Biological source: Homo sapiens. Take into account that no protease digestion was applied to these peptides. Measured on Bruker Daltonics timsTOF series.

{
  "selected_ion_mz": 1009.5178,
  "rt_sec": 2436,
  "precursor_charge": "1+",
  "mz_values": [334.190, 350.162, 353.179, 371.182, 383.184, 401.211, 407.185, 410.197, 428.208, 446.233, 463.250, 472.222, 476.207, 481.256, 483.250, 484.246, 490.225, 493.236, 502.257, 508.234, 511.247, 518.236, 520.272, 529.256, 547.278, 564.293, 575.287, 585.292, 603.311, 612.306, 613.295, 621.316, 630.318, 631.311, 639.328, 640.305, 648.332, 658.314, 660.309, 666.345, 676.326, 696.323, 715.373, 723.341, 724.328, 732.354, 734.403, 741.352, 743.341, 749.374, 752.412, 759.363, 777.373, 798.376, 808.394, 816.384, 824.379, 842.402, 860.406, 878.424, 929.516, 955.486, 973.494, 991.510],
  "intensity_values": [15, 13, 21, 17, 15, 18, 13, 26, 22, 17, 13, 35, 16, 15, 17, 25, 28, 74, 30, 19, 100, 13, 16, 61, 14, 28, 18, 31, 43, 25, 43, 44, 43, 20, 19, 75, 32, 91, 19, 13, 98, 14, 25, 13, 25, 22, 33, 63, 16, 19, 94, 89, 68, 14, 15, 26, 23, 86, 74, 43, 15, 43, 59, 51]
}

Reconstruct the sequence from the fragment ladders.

With m/z 1009.5178 and charge 1+, the precursor has a neutral mass of 1008.511 Da.

y ions: C-terminus first, starting mass water plus a proton (19.018):
y? 334.190: +315.172 = unidentified residues
y? 481.256: +147.066 = F
y? 639.328: +158.072 = a gap that may be A + S, or G + T (this step gives no order)
y? 752.412: +113.084 = L/I
What is left from the last y ion to MH+: 257.11 = a gap that may be A + W, or E + Q (this step gives no order)

b series, N-terminal end first, starting from the mass of a proton (1.007):
b? 371.182: +370.175 = unidentified residues
b? 428.208: +57.026 = G
b? 529.256: +101.048 = T
b? 676.326: +147.070 = F
b? 777.373: +101.047 = T
b? 878.424: +101.051 = T
Last b -> MH+ - H2O (whole peptide): 113.08 = L/I

These singly charged ions give only part of the sequence: <257.11>LGTFTTL. Leu and Ile weigh the same, so both are written L.

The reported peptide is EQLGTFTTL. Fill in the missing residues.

257.11 = EQ (calculated 257.101)
Calculated mass 1008.513 Da; observed 1008.511 Da.

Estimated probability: 0.99
Matched peaks: 334.190 is y3; 350.162 is int(TFT); 371.182 is b3; 407.185 is int(GTFT); 410.197 is b4-H2O; 428.208 is b4; 463.250 is y4-H2O; 481.256 is y4; 511.247 is b5-H2O; 529.256 is b5; 564.293 is y5-H2O; 621.316 is y6-H2O; 639.328 is y6; 648.332 is a6; 658.314 is b6-H2O; 676.326 is b6; 734.403 is y7-H2O; 749.374 is a7; 752.412 is y7; 759.363 is b7-H2O; 777.373 is b7; 860.406 is b8-H2O; 878.424 is b8; 991.510 is prec-H2O